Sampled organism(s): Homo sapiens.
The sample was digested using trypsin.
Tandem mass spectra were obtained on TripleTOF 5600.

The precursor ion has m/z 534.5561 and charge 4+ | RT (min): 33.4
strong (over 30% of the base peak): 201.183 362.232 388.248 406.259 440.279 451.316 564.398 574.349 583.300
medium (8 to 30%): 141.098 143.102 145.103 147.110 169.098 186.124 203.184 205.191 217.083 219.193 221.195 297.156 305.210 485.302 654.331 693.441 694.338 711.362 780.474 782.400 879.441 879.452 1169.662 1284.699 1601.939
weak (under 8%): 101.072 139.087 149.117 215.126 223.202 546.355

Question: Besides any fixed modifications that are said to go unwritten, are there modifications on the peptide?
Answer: Yes, this peptide carries an iTRAQ 8-plex tag on the N-terminus and an iTRAQ 8-plex tag on K13.

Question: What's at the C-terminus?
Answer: Lysine, written K.

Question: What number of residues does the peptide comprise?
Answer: 13 residues long.

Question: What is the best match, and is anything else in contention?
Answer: (itraq8)-HRRGQETVSSELK(itraq8), probability 0.99

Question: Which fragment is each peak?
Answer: {"Imm-Q": 101.072, "whole tag": 305.210, "y1+": 451.316, "y2+": 564.398, "y3+": 693.441, "y4+": 780.474}

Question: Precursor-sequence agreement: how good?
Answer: A theoretical m/z of 534.5590 puts the error at -5.4 ppm.